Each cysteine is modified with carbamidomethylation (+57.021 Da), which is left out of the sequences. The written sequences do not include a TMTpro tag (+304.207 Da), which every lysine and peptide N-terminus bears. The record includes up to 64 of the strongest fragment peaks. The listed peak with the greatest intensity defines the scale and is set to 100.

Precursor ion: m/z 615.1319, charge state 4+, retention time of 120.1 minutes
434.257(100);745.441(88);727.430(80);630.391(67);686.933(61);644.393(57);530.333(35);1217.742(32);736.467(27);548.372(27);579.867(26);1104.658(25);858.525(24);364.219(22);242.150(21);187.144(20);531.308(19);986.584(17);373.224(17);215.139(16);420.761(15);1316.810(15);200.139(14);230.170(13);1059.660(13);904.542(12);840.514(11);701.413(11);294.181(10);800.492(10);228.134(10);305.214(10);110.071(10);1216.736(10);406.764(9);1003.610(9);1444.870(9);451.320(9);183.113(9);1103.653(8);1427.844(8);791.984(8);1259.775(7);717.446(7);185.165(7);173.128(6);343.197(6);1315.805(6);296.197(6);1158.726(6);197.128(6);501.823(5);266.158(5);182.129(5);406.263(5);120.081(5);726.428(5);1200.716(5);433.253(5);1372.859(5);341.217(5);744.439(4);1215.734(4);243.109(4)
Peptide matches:
1) EPLTIQVLTVGNALRPK, secure, 99%
Molecular formula: C99[13C]14H195N25[15N]4O30 | Calculated mass: 2456.4976 Da | Mass error: +0.4 ppm | Explained intensity: 73% | Source protein: A disintegrin and metalloproteinase with thrombospondin motifs 1 (ADAMTS1, Q9UHI8) | Precursor neutral mass: 2456.498 Da
Assignments: {"b_1": 434.26, "b_4": 745.44, "b_4-H2O": 727.43, "y_9++": 630.39, "y_10++": 686.93, "b_3": 644.39, "y_7++": 530.33, "y_11++": 736.47, "y_2": 548.37, "y_8++": 579.87, "b_5": 858.53, "internal IQ": 242.15, "internal LT-CO": 187.14, "b_2": 531.31, "b_6": 986.58, "internal LT": 215.14, "internal QV-CO": 200.14, "y_7": 1059.66, "b_5-H2O": 840.51, "y_12++": 800.49, "internal QV": 228.13, "intact tag": 305.21, "y_1": 451.32, "y_12-NH3++": 791.98, "y_9": 1259.78, "a_4": 717.45, "internal TIQ": 343.20, "y_8": 1158.73, "internal LT-H2O": 197.13, "y_6++": 501.82, "a_1": 406.26, "y_10": 1372.86, "internal IQV": 341.22, "internal GNA": 243.11}

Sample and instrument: This sample is of Homo sapiens origin. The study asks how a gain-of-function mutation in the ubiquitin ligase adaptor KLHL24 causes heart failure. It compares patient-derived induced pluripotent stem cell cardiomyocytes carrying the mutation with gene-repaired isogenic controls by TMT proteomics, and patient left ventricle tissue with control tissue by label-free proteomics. Protease used: trypsin. How were the spectra acquired? On Orbitrap Exploris 480, using HCD.